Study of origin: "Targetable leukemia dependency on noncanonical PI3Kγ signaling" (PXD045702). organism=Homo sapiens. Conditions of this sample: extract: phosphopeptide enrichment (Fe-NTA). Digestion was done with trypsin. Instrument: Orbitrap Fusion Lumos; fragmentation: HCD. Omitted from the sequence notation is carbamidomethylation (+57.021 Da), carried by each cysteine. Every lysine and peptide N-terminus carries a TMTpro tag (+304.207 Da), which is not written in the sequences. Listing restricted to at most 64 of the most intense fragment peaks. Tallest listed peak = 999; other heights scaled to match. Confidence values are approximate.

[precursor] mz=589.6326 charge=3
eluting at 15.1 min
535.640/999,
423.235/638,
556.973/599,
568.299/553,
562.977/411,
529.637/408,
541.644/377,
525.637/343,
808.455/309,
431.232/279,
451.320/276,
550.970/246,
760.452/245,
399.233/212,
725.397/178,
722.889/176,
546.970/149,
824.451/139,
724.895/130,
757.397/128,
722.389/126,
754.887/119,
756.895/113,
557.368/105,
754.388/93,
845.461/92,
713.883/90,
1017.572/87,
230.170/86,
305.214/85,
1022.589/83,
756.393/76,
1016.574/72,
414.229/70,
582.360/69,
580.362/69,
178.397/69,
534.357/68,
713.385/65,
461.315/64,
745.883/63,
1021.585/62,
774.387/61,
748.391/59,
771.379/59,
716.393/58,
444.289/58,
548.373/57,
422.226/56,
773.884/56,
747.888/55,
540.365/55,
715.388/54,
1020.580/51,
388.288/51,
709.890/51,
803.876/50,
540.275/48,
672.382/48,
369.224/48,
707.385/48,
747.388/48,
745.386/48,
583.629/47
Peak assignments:
451.320: y1
824.451: y4
461.315: b1
534.357: y2-CH4SO
760.452: y4-CH4SO
540.365: b2-H2O
672.382: b3-NH3
845.461: b5-H3PO4
423.235: b5-H3PO4++
556.973: precursor-H3PO4+++
568.299: precursor-CH4SO+++
583.629: precursor-H2O+++
305.214: intact tag
ID: RPMSS[Phospho]PEM[Oxidation]K
Match probability: 0.75
Runners-up: RPMS[Phospho]SPEM[Oxidation]K (prob. 0.15)
Protein: Host cell factor 1 (HCFC1, P51610)
Species: Homo sapiens
Precursor neutral mass: 1765.876 Da